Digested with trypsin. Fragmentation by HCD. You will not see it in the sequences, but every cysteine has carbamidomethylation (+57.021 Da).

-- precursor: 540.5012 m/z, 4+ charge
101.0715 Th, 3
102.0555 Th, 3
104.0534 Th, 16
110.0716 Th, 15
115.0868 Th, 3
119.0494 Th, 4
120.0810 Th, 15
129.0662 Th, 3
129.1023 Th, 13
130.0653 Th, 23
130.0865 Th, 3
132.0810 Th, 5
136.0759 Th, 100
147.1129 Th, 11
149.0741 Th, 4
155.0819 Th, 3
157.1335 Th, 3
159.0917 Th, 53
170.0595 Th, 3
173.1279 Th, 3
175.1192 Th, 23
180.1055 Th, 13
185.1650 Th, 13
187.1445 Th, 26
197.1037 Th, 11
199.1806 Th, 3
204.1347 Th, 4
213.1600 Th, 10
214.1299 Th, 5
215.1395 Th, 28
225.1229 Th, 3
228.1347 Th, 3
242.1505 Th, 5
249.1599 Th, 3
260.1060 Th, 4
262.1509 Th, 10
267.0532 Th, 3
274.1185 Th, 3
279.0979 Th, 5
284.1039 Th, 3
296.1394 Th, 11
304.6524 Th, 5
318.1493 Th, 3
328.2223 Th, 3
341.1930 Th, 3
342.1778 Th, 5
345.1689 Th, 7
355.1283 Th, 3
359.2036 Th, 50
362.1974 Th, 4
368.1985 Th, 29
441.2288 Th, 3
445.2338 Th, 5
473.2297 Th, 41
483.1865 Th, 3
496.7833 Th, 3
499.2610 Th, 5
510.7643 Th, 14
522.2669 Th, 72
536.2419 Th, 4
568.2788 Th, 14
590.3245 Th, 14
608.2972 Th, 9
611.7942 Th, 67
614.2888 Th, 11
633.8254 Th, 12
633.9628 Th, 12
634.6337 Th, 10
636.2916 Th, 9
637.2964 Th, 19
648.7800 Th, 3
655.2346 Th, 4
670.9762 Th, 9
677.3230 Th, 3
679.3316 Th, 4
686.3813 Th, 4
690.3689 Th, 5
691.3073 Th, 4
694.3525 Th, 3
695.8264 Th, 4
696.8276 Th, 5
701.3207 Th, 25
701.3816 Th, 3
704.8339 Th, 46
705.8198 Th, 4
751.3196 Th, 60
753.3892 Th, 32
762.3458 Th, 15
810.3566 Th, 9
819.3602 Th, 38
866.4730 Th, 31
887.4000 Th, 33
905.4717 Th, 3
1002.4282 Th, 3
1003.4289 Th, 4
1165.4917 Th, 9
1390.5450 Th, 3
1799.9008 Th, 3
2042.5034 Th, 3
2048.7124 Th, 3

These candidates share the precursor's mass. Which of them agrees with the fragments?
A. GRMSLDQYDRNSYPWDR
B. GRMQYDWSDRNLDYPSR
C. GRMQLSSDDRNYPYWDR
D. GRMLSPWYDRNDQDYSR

Answer: B
The b and y ions that match come to 5 for A, 18 for B, 5 for C and 5 for D.

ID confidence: 0.99
Labelled peaks:
  101.0715 Imm-Q
  104.0534 Imm-M
  136.0759 Imm-Y
  159.0917 Imm-W
  175.1192 y1+
  180.1055 y3++
  197.1037 b2-NH3+
  214.1299 b2+
  228.1347 int NL
  260.1060 int MQ
  262.1509 y2+
  274.1185 int WS
  279.0979 int YD
  341.1930 y3-H2O+
  342.1778 y3-NH3+
  345.1689 b3+
  359.2036 y3+
  445.2338 a4+
  473.2297 b4+
  499.2610 int DRNL
  510.7643 y8++
  522.2669 y4+
  536.2419 parent-NH3++++
  568.2788 y9++
  608.2972 a5+
  611.7942 y10++
  636.2916 b5+
  637.2964 y5+
  695.8264 y11-H2O++
  701.3207 y16+++
  704.8339 y11++
  751.3196 b6+
  762.3458 y12++
  810.3566 b13-H2O++
  819.3602 b13++